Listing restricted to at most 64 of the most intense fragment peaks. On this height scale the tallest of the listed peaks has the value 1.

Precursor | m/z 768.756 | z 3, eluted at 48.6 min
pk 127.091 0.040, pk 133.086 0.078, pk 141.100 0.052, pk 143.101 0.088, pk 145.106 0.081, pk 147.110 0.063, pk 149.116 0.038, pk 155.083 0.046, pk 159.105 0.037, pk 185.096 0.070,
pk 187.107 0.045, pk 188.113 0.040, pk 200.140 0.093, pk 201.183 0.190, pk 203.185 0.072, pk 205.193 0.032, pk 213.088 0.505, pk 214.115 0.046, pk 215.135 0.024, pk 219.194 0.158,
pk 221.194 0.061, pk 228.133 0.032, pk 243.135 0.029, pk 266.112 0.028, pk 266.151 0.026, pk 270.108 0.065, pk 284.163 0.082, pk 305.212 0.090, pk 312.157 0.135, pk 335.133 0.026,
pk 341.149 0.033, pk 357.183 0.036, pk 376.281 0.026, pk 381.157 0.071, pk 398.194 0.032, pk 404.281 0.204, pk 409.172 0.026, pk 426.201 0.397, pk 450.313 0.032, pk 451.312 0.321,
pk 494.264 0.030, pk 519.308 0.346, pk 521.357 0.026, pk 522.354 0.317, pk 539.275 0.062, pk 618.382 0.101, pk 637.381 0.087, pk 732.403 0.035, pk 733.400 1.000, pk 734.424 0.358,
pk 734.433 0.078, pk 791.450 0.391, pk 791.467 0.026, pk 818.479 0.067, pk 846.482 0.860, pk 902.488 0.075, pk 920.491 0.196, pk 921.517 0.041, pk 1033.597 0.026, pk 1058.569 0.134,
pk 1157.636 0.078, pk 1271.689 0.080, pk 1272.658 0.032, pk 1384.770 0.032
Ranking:
1) [+304.2054]-VDVDIPDVNIEGPDAK[+304.2054], secure
Molecular formula: C87[13C]14H166N24[15N]2O34 | Explained intensity: 72% | Bond coverage: 14 of 15 | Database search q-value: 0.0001 | Protein: Neuroblast differentiation-associated protein AHNAK (AHNAK, Q09666) | Residues: 4816-4831 | Stretches of unproven order: P6-D7
Marked peaks:
155.083: GP internal
200.140: NI-CO internal
213.088: PD internal
228.133: NI internal
243.135: IE internal
270.108: GPD internal
305.212: intact tag
312.157: PDV internal
376.281: a1
404.281: b1
426.201: PDVN internal
451.312: y1
519.308: b2
522.354: y2
618.382: b3
637.381: y3
733.400: b4
734.433: y4
791.450: y5
846.482: b5
902.488: y6-H2O
920.491: y6
1033.597: y7
1058.569: b7
1157.636: b8
1271.689: b9
1384.770: b10

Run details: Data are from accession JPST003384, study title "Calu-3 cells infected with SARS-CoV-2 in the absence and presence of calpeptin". The material is from Homo sapiens. Cell lysate proteins digested and fractionated (apparently cation exchange, CEX fractions); 85 min LC gradient on a TripleTOF 5600. Recorded for this sample: strain: Calu-3; material: cells. Proteins were proteolysed with trypsin. The instrument was TripleTOF 5600.